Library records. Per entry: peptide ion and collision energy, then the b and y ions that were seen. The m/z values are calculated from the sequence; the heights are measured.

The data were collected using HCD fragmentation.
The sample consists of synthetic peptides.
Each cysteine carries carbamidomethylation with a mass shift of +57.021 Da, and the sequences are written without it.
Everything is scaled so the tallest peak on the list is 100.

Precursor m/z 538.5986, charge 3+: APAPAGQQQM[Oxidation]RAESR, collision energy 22
- [169.097,19] "b2+"
- [240.134,23] "b3+"
- [262.151,6] "y2+"
- [603.786,3] "y10++"
- [639.304,8] "y11++"
- [676.822,6] "b13++"
- [687.831,100] "y12++"
- [723.349,54] "y13++"
- [771.876,4] "y14++"

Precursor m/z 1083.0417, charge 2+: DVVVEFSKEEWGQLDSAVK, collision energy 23
- [147.113,24] "y1+"
- [215.103,29] "b2+"
- [246.181,29] "y2+"
- [314.171,80] "b3+"
- [317.218,16] "y3+"
- [404.250,100] "y4+"
- [413.239,48] "b4+"
- [519.277,35] "y5+"
- [542.282,64] "b5+"
- [632.361,29] "y6+"
- [689.350,43] "b6+"
- [738.870,6] "y13++"
- [760.420,11] "y7+"
- [767.365,7] "b13++"
- [776.383,29] "b7+"
- [812.404,34] "y14++"
- [817.441,73] "y8+"
- [823.907,8] "b14++"
- [876.926,33] "y15++"
- [881.420,13] "b15++"
- [904.477,15] "b8+"
- [924.936,12] "b16++"
- [926.460,52] "y16++"
- [960.455,19] "b17++"
- [975.994,45] "y17++"
- [1003.521,69] "y9+"
- [1009.989,15] "b18++"
- [1025.528,35] "y18++"
- [1033.520,41] "b9+"
- [1132.563,45] "y10+"
- [1162.563,58] "b10+"
- [1261.606,69] "y11+"
- [1348.642,41] "b11+"
- [1389.701,27] "y12+"
- [1405.663,14] "b12+"
- [1476.733,46] "y13+"
- [1533.722,10] "b13+"
- [1623.801,32] "y14+"
- [1646.806,10] "b14+"
- [1752.844,20] "y15+"
- [1761.833,41] "b15+"
- [1848.865,5] "b16+"
- [1851.912,11] "y16+"
- [1919.902,9] "b17+"

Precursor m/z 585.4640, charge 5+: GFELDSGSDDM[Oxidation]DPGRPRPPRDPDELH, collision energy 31
- [156.077,35] "y1+"
- [205.097,72] "b2+"
- [269.161,8] "y2+"
- [334.140,27] "b3+"
- [398.203,7] "y3+"
- [447.224,3] "b4+"
- [546.953,100] "y14+++"
- [610.283,24] "y5+"
- [634.308,12] "y16+++"
- [664.839,3] "y11++"
- [672.650,16] "y17+++"
- [710.992,14] "y18+++"
- [740.003,20] "y19+++"
- [742.889,7] "y12++"
- [759.010,52] "y20+++"
- [788.021,43] "y21+++"
- [819.927,56] "y14++"
- [826.363,35] "y22+++"

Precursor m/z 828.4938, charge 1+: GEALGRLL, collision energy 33
- [187.071,30] "b2+"
- [258.108,86] "b3+"
- [371.193,35] "b4+"
- [584.315,100] "b6+"
- [642.430,95] "y6+"
- [697.399,31] "b7+"

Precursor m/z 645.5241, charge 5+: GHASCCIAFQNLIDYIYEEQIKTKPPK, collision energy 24
- [147.113,4] "y1+"
- [171.113,7] "y3++"
- [244.166,4] "y2+"
- [257.097,4] "b5++"
- [337.113,28] "b6++"
- [341.218,18] "y3+"
- [393.655,46] "b7++"
- [429.173,20] "b8++"
- [454.254,8] "y11+++"
- [491.949,8] "y12+++"
- [502.707,7] "b9++"
- [513.187,7] "b5+"
- [534.824,3] "y9++"
- [546.303,9] "y13+++"
- [566.737,5] "b10++"
- [584.645,7] "y14+++"
- [599.346,11] "y10++"
- [622.340,7] "y15+++"
- [623.758,36] "b11++"
- [673.218,48] "b6+"
- [680.877,97] "y11++"
- [737.419,33] "y12++"
- [740.735,20] "y18+++"
- [789.758,42] "y19+++"
- [794.356,11] "b14++"
- [813.437,14] "y20+++"
- [818.951,22] "y13++"
- [857.339,18] "b8+"
- [876.464,100] "y14++"
- [933.006,46] "y15++"
- [989.548,9] "y16++"
- [1046.570,28] "y17++"
- [1110.599,7] "y18++"

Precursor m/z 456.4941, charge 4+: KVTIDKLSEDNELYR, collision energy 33
- [169.595,1] "y2++"
- [175.119,41] "y1+"
- [226.137,2] "y3++"
- [228.171,6] "b2+"
- [329.218,5] "b3+"
- [338.182,100] "y2+"
- [399.758,2] "b7++"
- [442.302,3] "b4+"
- [451.266,43] "y3+"
- [507.795,3] "b9++"
- [557.329,6] "b5+"
- [565.309,11] "b10++"
- [580.309,6] "y4+"
- [622.330,5] "b11++"
- [685.424,3] "b6+"
- [686.851,1] "b12++"
- [694.352,1] "y5+"

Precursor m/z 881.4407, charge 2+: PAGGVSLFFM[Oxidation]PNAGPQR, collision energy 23
- [169.097,3] "b2+"
- [175.119,9] "y1+"
- [226.119,7] "b3+"
- [283.140,14] "b4+"
- [382.208,58] "b5+"
- [400.230,6] "y3+"
- [457.252,22] "y4+"
- [469.241,18] "b6+"
- [528.289,8] "y5+"
- [582.325,32] "b7+"
- [642.332,2] "y6+"
- [729.393,31] "b8+"
- [739.385,100] "y7+"
- [740.374,21] "y13++"
- [768.885,18] "y14++"
- [797.396,21] "y15++"
- [832.914,2] "y16++"
- [876.461,19] "b9+"
- [886.420,39] "y8+"
- [1023.497,46] "b10+"
- [1033.488,50] "y9+"
- [1180.557,61] "y10+"
- [1234.593,4] "b12+"
- [1293.641,17] "y11+"
- [1305.630,8] "b13+"
- [1362.651,5] "b14+"
- [1380.673,44] "y12+"
- [1536.763,5] "y14+"
- [1587.762,2] "b16+"

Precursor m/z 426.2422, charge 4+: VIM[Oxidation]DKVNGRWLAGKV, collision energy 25
- [118.086,6] "y1+"
- [213.160,8] "b2+"
- [246.181,1] "y2+"
- [303.203,1] "y3+"
- [360.195,1] "b3+"
- [374.240,2] "y4+"
- [409.916,2] "y11+++"
- [443.767,2] "y8++"
- [448.258,6] "y12+++"
- [497.270,100] "y13+++"
- [500.788,6] "y9++"
- [528.961,4] "b14+++"
- [534.964,85] "y14+++"
- [550.322,5] "y10++"
- [614.370,2] "y11++"
- [671.883,4] "y12++"
- [745.401,1] "y13++"

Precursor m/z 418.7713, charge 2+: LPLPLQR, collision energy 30
- [175.119,7] "y1+"
- [211.144,37] "b2+"
- [257.161,17] "y4++"
- [303.178,1] "y2+"
- [313.703,3] "y5++"
- [324.228,3] "b3+"
- [362.229,19] "y6++"
- [416.262,3] "y3+"
- [513.314,100] "y4+"
- [626.398,25] "y5+"
- [723.451,22] "y6+"

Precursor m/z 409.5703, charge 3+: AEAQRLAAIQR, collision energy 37
- [175.119,43] "y1+"
- [201.087,24] "b2+"
- [272.124,1] "b3+"
- [278.646,1] "b5++"
- [303.178,15] "y2+"
- [335.188,1] "b6++"
- [370.706,1] "b7++"
- [414.264,8] "y7++"
- [416.262,14] "y3+"
- [478.293,13] "y8++"
- [487.299,33] "y4+"
- [513.812,100] "y9++"
- [556.284,6] "b5+"
- [558.336,37] "y5+"
- [578.333,32] "y10++"
- [669.368,3] "b6+"
- [671.420,31] "y6+"
- [740.405,8] "b7+"

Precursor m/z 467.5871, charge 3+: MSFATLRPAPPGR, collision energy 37
- [175.119,34] "y1+"
- [213.627,2] "y4++"
- [219.080,12] "b2+"
- [232.140,2] "y2+"
- [297.672,3] "y6++"
- [329.193,6] "y3+"
- [375.722,4] "y7++"
- [426.246,22] "y4+"
- [432.264,8] "y8++"
- [482.788,29] "y9++"
- [497.283,5] "y5+"
- [518.307,62] "y10++"
- [591.841,69] "y11++"
- [594.336,84] "y6+"
- [635.357,100] "y12++"

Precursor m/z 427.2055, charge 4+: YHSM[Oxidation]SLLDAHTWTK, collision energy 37
- [147.113,58] "y1+"
- [248.160,29] "y2+"
- [301.130,100] "b2+"
- [336.677,21] "y5++"
- [372.195,18] "y6++"
- [388.162,42] "b3+"
- [429.709,20] "y7++"
- [434.240,16] "y3+"
- [486.251,4] "y8++"
- [535.197,9] "b4+"
- [535.287,31] "y4+"
- [622.229,20] "b5+"
- [672.346,17] "y5+"
- [743.383,10] "y6+"
- [858.410,19] "y7+"